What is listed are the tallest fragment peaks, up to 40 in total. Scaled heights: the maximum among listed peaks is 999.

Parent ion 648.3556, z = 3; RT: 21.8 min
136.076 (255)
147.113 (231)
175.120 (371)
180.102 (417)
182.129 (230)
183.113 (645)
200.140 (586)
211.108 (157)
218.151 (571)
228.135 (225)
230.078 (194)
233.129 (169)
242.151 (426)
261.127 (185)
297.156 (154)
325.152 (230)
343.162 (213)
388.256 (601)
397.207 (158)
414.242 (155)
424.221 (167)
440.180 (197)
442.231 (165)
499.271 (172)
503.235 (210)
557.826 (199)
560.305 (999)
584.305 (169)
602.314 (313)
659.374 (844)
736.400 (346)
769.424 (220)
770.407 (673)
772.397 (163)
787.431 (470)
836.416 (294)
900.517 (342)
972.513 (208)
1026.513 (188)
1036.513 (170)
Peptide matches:
* QVDVKETGSVIQVGDGIAK - near certain, 99%
Mods: none | Elemental formula: C83H143N23O30 | Mass error: +4.0 ppm | Bond coverage: 10 of 18 | Measured neutral mass: 1942.045 Da
Annotated peaks: 147.113: y1; 200.140: a2; 211.108: b2-NH3; 218.151: y2; 228.135: b2; 230.078: internal GDG; 242.151: internal IQ; 325.152: b3-H2O; 343.162: b3; 388.256: y4; 424.221: b4-H2O; 442.231: b4; 560.305: y6; 659.374: y7; 769.424: y8-H2O; 770.407: y8-NH3; 787.431: y8; 900.517: y9; 1026.513: b10-NH3

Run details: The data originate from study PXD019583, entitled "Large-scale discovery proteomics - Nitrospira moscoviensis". The specimen is from Nitrospira moscoviensis. Sample details: strain: M-1; genome: NZ_CP011801.1; material: cells; medium: NOB mineral salts medium with nitrite; setting: membrane bioreactor, steady state; extract: membrane protein fraction (DDM solubilised). Peptides were generated by digestion with trypsin. The instrument in this experiment was Q Exactive.